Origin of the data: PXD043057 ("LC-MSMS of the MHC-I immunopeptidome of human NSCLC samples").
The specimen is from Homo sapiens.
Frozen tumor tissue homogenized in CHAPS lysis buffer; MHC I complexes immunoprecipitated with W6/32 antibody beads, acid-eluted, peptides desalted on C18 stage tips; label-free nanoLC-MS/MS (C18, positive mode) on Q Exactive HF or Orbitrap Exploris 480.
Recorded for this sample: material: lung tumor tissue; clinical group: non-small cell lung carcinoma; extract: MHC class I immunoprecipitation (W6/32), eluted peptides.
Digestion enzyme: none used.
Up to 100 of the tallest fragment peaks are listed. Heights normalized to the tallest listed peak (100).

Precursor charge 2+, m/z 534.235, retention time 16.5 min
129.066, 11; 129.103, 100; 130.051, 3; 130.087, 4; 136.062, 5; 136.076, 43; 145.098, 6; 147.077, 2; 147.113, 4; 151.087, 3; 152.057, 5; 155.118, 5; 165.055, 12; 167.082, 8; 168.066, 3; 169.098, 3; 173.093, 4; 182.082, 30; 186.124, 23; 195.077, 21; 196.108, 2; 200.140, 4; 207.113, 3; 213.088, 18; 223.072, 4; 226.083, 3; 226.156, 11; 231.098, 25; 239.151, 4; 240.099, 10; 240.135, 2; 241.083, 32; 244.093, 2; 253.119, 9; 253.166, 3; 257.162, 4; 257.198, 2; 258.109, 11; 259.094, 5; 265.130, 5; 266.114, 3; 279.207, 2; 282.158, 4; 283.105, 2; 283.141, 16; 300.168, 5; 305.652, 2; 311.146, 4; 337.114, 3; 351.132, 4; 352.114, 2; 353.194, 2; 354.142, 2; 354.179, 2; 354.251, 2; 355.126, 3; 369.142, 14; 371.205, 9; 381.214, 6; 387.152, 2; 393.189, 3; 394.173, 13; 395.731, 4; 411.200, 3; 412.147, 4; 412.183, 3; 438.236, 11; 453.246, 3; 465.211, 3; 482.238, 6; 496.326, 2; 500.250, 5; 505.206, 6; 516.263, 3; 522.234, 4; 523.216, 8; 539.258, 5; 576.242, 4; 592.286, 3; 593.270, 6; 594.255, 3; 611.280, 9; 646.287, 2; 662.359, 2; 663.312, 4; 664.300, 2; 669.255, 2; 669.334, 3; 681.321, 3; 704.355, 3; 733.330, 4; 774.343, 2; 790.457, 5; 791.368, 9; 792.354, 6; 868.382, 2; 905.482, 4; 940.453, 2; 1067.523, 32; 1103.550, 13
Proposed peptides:
* EEQENGKAY: almost certain
Modifications: none
Chemical formula: C44H66N12O19
Theoretical neutral mass: 1066.4567 Da
Share of listed intensity explained: 29%
Backbone bonds with an ion: 6 of 8
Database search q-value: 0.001
Precursor neutral mass: 1066.455 Da
Stretches of unproven order: E4-N5
Fragment matches: 136.076: imm Y, 241.083: b2-H2O, 182.082: y1, 231.098: a2, 369.142: b3-H2O, 438.236: y4, 371.205: internal NGKA, 791.368: y7-H2O, 253.119: y2, 792.354: y7-NH3, 381.214: y3, 300.168: internal NGK, 259.094: b2, 663.312: y6-H2O, 257.162: internal GKA, 681.321: y6, 868.382: b8-H2O, 669.255: b6-H2O, 387.152: b3, 664.300: y6-NH3